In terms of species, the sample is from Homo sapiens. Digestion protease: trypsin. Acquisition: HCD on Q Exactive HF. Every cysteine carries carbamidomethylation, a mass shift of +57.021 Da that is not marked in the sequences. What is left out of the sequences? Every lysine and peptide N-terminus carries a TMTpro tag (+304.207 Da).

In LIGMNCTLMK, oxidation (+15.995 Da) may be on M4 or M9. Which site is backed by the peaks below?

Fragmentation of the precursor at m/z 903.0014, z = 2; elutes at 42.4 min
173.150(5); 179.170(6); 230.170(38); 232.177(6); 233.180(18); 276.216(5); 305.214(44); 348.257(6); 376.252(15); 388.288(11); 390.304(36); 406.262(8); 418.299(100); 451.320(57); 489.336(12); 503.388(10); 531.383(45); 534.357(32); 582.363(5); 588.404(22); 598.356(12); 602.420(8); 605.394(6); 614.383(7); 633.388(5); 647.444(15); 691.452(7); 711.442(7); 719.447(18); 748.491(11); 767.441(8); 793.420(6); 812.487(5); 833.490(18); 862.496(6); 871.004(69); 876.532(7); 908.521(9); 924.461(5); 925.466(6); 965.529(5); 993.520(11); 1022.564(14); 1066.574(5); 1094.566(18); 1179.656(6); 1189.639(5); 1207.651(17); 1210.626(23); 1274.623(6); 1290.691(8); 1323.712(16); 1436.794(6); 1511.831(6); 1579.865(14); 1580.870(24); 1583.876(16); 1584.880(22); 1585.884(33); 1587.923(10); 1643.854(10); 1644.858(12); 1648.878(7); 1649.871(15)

Modification at M9 explains b4 at 719.447, b5 at 833.490 and b7 at 1094.566; modification at M4 does not. It is on M9, making the peptide LIGMNCTLM[+15.9949]K.

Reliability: 0.99
What each peak is:
305.214  tag ion
390.304  a1
418.299  b1
451.320  y1
503.388  a2
531.383  b2
534.357  y2-CH4SO
588.404  b3
598.356  y2
647.444  y3-CH4SO
691.452  a4
711.442  y3
719.447  b4
748.491  y4-CH4SO
812.487  y4
833.490  b5
871.004  parent-CH4SO++
908.521  y5-CH4SO
965.529  a6
993.520  b6
1022.564  y6-CH4SO
1066.574  a7
1094.566  b7
1179.656  a8
1189.639  b8-H2O
1207.651  b8
1210.626  y8-CH4SO
1274.623  y8
1290.691  b9-CH4SO
1323.712  y9-CH4SO